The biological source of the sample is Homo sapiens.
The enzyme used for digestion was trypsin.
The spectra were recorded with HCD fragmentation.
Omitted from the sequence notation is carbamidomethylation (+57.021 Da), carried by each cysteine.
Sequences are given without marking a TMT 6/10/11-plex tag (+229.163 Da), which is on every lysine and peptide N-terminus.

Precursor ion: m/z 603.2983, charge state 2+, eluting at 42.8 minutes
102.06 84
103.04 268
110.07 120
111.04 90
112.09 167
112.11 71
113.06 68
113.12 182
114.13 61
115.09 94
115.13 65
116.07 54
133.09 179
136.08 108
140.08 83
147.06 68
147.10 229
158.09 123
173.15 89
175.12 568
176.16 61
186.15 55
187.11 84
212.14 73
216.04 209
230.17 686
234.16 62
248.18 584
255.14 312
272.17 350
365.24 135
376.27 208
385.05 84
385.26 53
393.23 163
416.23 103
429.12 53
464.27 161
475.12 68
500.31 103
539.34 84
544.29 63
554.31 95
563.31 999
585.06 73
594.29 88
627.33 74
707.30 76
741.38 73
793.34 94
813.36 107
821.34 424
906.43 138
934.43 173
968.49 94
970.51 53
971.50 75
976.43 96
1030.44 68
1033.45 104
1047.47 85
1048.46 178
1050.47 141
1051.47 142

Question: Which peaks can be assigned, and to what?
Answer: immonium R-NH3 = 112.09; immonium Y = 136.08; y1-NH3+ = 158.09; y1+ = 175.12; immonium Y(ph) = 216.04; cleaved tag = 230.17; y2-NH3+ = 255.14; y2+ = 272.17; a1+ = 365.24; y3+ = 385.26; b1+ = 393.23; internal AY(+79.97)N = 429.12; b2+ = 464.27; parent-H3PO4++ = 554.31; parent-H2O++ = 594.29; b3+ = 707.30; a4+ = 793.34; y6+ = 813.36; b4+ = 821.34; a5+ = 906.43; b5+ = 934.43

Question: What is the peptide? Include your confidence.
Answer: {"YAY(+79.97)NLPR": "99%"}